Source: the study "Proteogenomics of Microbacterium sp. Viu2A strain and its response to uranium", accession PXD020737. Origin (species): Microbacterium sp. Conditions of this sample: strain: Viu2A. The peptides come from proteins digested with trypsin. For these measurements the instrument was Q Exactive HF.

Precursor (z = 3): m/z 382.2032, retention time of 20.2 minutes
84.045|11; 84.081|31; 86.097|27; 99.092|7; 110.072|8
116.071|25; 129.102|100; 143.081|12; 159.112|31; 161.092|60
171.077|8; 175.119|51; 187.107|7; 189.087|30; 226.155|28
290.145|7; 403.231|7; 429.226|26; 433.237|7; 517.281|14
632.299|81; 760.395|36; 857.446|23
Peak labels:
175.119	y1
290.145	y2
403.231	y3
632.299	y5
760.395	y6
857.446	y7
429.226	y7(2+)
189.087	b2
171.077	b2-H2O
161.092	a2
159.112	internal-SV-CO
187.107	internal-SV
226.155	internal-PK
84.081	immonium K-NH3
86.097	immonium L/I
Leading candidate: TSVPKDNIDR
Certainty: almost certain, 99%
Mods: none; Formula: C47H81N15O18; Precursor mass error: -0.5 ppm; Explained intensity: 71%; Bonds covered: 7 of 9; Precursor neutral mass: 1143.588 Da